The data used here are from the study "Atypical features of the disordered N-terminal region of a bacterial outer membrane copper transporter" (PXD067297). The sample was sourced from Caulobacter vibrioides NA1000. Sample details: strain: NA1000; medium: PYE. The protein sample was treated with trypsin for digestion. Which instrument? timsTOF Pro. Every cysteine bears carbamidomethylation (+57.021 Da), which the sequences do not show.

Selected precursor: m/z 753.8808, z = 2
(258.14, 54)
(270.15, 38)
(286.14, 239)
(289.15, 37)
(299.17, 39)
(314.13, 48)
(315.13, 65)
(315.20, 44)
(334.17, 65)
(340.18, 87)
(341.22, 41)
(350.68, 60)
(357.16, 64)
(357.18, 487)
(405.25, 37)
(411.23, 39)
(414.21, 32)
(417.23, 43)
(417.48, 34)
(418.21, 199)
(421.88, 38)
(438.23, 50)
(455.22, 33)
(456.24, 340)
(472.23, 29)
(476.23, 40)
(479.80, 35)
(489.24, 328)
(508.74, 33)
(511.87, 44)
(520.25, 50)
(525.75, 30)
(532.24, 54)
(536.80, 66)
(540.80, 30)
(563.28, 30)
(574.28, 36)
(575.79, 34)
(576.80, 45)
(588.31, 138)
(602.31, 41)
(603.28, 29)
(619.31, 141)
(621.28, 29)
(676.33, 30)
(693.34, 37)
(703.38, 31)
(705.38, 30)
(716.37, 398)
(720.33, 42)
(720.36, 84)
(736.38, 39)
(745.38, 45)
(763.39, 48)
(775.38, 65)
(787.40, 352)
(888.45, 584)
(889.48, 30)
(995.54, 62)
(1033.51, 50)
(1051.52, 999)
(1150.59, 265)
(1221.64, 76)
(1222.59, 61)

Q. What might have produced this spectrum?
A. ADVAVYTAQVAQDR (secure, 99%)

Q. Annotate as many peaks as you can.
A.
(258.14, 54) a3
(270.15, 38) n/a
(286.14, 239) b3
(289.15, 37) n/a
(299.17, 39) n/a
(314.13, 48) n/a
(315.13, 65) int. AQD
(315.20, 44) n/a
(334.17, 65) int. AVY
(340.18, 87) n/a
(341.22, 41) n/a
(350.68, 60) n/a
(357.16, 64) n/a
(357.18, 487) b4
(405.25, 37) n/a
(411.23, 39) n/a
(414.21, 32) n/a
(417.23, 43) n/a
(417.48, 34) n/a
(418.21, 199) y3
(421.88, 38) n/a
(438.23, 50) b5-H2O
(455.22, 33) n/a
(456.24, 340) b5
(472.23, 29) n/a
(476.23, 40) n/a
(479.80, 35) n/a
(489.24, 328) y4
(508.74, 33) n/a
(511.87, 44) n/a
(520.25, 50) n/a
(525.75, 30) n/a
(532.24, 54) n/a
(536.80, 66) n/a
(540.80, 30) n/a
(563.28, 30) n/a
(574.28, 36) n/a
(575.79, 34) y10^2
(576.80, 45) n/a
(588.31, 138) y5
(602.31, 41) y11-H2O^2
(603.28, 29) n/a
(619.31, 141) b6
(621.28, 29) n/a
(676.33, 30) n/a
(693.34, 37) n/a
(703.38, 31) n/a
(705.38, 30) n/a
(716.37, 398) y6
(720.33, 42) n/a
(720.36, 84) b7
(736.38, 39) n/a
(745.38, 45) n/a
(763.39, 48) n/a
(775.38, 65) n/a
(787.40, 352) y7
(888.45, 584) y8
(889.48, 30) n/a
(995.54, 62) n/a
(1033.51, 50) y9-H2O
(1051.52, 999) y9
(1150.59, 265) y10
(1221.64, 76) y11
(1222.59, 61) n/a

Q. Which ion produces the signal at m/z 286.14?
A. The peak at m/z 286.14 is assigned to b3, which represents the first 3 residues (ADV), charge 1+.